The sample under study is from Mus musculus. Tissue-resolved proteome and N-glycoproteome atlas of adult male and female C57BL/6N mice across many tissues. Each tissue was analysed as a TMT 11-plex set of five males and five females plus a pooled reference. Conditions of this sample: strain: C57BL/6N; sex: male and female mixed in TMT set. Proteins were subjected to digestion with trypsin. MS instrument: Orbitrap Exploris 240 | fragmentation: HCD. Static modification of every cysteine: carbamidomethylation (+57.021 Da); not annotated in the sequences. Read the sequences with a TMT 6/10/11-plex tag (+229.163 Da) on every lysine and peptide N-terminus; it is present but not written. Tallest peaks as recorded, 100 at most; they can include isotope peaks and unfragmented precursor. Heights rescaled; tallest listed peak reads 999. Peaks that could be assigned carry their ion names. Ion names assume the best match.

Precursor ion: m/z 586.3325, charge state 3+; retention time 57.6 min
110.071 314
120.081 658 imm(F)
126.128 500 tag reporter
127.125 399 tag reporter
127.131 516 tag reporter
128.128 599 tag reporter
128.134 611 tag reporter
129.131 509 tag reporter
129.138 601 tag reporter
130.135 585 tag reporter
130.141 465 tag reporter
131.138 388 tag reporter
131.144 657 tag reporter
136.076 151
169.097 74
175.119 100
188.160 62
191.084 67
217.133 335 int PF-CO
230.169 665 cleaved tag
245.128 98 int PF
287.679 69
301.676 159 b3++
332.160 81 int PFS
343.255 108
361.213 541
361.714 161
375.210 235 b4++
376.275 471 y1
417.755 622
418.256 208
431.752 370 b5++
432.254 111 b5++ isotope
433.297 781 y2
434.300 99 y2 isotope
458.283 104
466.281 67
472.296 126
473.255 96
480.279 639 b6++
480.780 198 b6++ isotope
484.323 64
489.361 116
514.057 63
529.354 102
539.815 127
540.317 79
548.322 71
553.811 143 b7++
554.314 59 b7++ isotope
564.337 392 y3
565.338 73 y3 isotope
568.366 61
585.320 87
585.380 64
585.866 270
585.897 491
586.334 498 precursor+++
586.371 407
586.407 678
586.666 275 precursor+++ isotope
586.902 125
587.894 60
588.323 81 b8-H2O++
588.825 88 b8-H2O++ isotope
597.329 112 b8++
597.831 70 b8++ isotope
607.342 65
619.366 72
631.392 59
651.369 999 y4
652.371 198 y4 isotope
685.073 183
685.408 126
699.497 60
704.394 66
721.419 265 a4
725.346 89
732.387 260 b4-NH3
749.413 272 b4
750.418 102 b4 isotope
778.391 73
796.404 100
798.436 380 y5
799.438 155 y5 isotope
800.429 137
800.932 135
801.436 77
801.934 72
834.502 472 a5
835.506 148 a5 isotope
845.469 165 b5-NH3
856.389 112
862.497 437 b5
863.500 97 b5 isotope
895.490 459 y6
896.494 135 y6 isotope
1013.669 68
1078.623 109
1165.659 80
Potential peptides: {"RESFLPFSMGK": "99%"}
Modified residues: only the fixed ones
Molecular formula: C75[13C]8H131N17[15N]2O20S
Calculated mass: 1755.9748 Da
Matched intensity: 70%
Bond coverage: 8 of 10
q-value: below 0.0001
Order not shown by the fragments: R1-S3